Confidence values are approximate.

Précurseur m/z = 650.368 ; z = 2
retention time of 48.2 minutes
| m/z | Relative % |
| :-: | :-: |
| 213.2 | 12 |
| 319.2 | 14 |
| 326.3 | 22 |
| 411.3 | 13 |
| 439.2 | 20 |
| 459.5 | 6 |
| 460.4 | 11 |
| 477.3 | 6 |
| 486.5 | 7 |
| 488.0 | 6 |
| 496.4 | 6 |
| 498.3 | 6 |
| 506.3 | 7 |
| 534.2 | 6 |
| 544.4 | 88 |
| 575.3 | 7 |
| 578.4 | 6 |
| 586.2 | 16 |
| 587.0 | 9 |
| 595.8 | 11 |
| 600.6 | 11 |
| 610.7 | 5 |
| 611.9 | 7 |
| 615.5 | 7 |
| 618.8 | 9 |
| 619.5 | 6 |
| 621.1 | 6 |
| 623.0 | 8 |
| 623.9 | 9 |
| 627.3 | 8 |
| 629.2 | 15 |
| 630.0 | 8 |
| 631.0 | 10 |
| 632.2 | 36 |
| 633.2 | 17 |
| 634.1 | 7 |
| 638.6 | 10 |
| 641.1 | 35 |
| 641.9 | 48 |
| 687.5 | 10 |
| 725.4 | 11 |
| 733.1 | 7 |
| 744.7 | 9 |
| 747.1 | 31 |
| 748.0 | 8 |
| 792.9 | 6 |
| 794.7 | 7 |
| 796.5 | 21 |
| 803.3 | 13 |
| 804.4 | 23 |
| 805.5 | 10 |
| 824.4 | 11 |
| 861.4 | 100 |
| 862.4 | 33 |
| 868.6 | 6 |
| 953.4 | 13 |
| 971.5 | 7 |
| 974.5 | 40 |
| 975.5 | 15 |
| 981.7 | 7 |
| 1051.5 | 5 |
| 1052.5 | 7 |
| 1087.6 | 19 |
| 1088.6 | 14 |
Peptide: VILIGGNNSIGDK, probability 0.99
Mods: none; Molecular formula: C56H98N16O19; Calculated monoisotopic mass: 1298.7194 Da; Bonds covered: 7 of 12; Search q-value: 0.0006; Neutral mass: 1298.721 Da; Order not shown by the fragments: V1-I2, N7-S9, G11-K13
Peak labels: 213.2 b2; 319.2 y3; 326.3 b3; 411.3 a4; 439.2 b4; 488.0 y10^2; 496.4 b5; 544.4 y11^2; 615.5 y6-18; 641.1 p-18^2; 747.1 y7; 748.0 y7+i; 804.4 y8; 805.5 y8+i; 861.4 y9; 862.4 y9+i; 868.6 b9; 974.5 y10; 975.5 y10+i; 981.7 b10; 1087.6 y11; 1088.6 y11+i

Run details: Taxonomy: Clostridioides difficile 050-P50-2011. Protease for the digest: trypsin. MS instrument: LTQ Orbitrap Elite | fragmentation: CID. MS2 resolution: low (0.5 m/z tolerance).